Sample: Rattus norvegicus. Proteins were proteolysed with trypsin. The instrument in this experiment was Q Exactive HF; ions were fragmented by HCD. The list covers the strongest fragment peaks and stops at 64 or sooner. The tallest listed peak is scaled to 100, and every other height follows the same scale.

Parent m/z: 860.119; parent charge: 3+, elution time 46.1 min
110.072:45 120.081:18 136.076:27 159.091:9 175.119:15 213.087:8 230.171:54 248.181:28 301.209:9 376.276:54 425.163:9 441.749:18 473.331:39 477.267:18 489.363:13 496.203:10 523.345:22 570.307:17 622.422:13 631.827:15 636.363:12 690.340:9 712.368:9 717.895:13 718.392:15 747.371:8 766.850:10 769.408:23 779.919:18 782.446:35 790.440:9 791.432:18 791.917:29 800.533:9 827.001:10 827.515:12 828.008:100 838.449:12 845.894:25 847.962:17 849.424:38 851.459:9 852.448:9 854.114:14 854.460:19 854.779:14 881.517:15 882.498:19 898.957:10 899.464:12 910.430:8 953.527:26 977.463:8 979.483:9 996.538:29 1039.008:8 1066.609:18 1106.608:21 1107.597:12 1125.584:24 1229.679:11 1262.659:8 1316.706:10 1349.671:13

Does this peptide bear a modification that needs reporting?
Yes. Reportable: a TMT 6/10/11-plex tag on the N-terminus, carbamidomethylation on C17 and a TMT 6/10/11-plex tag on K20.

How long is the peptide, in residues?
Residues: 20.

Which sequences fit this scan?
(+229.16)-AGPDAAGIALYSHEDVC(+57.02)VFK(+229.16) (99%)

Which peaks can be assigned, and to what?
tag ion = 230.171, y1 = 376.276, Imm-H = 110.072, b15^2+ = 849.424, y4 = 782.446, b14^2+ = 791.917, y6 = 996.538, Imm-Y = 136.076, b9 = 953.527, y7 = 1125.584, b7 = 769.408, y2 = 523.345, b8 = 882.498, b10 = 1066.609, Imm-F = 120.081, b4 = 570.307, b13-H2O^2+ = 718.392, y8^2+ = 631.827, y5 = 881.517, p-H2O^3+ = 854.114, y9 = 1349.671, y3 = 622.422, b16^2+ 13C = 899.464, b11 = 1229.679, b16^2+ = 898.957, b12 = 1316.706, b1 = 301.209, int(PD) = 213.087, y8 = 1262.659